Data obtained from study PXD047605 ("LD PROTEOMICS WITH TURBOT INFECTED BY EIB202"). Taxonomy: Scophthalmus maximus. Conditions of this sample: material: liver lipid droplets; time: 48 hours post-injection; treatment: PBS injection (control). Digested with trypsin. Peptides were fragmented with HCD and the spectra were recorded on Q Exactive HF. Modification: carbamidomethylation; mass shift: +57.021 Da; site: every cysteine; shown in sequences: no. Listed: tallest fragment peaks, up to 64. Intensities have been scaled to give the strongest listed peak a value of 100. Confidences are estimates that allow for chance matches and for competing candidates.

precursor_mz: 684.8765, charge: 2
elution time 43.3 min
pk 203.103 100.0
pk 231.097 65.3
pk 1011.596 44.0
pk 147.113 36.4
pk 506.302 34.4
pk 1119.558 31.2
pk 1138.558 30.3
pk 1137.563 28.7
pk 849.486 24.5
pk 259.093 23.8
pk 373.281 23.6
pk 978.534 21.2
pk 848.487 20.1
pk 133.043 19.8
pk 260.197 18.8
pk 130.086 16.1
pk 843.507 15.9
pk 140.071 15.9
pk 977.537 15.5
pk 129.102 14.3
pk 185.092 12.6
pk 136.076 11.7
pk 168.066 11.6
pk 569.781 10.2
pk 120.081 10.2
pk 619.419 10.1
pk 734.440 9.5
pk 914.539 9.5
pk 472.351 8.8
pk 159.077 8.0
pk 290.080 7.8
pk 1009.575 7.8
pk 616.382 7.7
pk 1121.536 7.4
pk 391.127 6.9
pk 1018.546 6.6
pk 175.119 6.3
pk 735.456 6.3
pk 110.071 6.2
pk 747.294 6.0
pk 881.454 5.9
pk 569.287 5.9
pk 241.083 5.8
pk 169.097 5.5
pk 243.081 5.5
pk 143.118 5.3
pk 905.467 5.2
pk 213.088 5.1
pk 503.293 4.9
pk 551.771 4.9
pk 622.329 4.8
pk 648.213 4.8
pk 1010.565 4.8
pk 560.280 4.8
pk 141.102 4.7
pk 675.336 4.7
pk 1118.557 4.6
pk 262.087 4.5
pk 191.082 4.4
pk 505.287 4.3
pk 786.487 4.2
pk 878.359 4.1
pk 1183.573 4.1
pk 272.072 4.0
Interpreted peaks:
y1: 175.119
y5: 503.293
y6: 616.382
y8: 786.487
y9: 843.507
y10: 914.539
y11: 1011.596
y11++: 506.302
b2: 259.093
b2-H2O: 241.083
a2: 231.097
Plausible peptides:
#1 EEVPAGGIITGIGR 99%
Precursor neutral mass: 1367.738 Da
Likely interfering peptide: TECENDFVLIK (2+, m/z 684.33): y1 147.113, y2 260.197, y3 373.281, b3 391.127, y4 472.351, y5 619.419, y7 848.487, y8 977.537, y9 1137.563